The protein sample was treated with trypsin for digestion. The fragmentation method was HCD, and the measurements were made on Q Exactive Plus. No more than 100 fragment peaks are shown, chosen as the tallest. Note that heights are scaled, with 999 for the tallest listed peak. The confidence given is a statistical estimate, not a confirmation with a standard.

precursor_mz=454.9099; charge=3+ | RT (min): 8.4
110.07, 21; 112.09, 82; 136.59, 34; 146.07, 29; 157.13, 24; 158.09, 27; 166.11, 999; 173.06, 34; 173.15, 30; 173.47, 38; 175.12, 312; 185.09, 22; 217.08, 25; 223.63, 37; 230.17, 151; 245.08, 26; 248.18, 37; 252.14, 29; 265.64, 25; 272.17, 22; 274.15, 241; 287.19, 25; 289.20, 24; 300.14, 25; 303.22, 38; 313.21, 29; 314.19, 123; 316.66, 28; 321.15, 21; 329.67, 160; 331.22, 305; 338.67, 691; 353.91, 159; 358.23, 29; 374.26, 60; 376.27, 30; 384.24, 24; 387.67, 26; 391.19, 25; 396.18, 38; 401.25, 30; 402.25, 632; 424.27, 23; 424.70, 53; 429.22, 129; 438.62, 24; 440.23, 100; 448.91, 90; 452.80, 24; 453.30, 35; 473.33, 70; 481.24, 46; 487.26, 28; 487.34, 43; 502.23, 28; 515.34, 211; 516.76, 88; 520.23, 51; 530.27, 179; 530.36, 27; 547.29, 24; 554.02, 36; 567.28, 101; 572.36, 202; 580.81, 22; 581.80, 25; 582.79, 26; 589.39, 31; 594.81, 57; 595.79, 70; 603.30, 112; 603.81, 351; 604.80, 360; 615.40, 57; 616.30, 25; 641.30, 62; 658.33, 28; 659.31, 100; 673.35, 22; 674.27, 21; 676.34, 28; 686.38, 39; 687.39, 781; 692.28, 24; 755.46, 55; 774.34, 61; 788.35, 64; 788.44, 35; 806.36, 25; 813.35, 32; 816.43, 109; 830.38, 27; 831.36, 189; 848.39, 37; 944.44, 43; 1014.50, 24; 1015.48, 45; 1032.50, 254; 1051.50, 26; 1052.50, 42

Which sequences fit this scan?
- (+229.16)-TALGDETDRR (confident)

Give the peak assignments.
112.09 = imm R-NH3 | 158.09 = y1-NH3+ | 166.11 = y2++ | 173.06 = int GD | 175.12 = y1+ | 217.08 = int TD | 223.63 = y3++ | 230.17 = intact tag | 245.08 = int DE | 265.64 = y4-NH3++ | 274.15 = y4++ | 303.22 = a1+ | 313.21 = y2-H2O+ | 314.19 = y2-NH3+ | 329.67 = y5-H2O++ | 331.22 = b1+ | 338.67 = y5++ | 374.26 = a2+ | 384.24 = b2-H2O+ | 387.67 = y6-NH3++ | 396.18 = y6++ | 402.25 = b2+ | 424.70 = y7++ | 429.22 = y3-NH3+ | 448.91 = prec-H2O+++ | 481.24 = y8++ | 487.34 = a3+ | 502.23 = int ETDR | 515.34 = b3+ | 516.76 = y9++ | 530.27 = y4-NH3+ | 547.29 = y4+ | 572.36 = b4+ | 594.81 = b9++ | 658.33 = y5-H2O+ | 659.31 = y5-NH3+ | 676.34 = y5+ | 687.39 = b5+ | 774.34 = y6-NH3+ | 788.44 = a6+ | 816.43 = b6+ | 830.38 = y7-H2O+ | 831.36 = y7-NH3+ | 848.39 = y7+ | 944.44 = y8-NH3+ | 1015.48 = y9-NH3+ | 1032.50 = b8+

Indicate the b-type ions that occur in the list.
b1, b2, b3, b4, b5, b6, b8 and b9.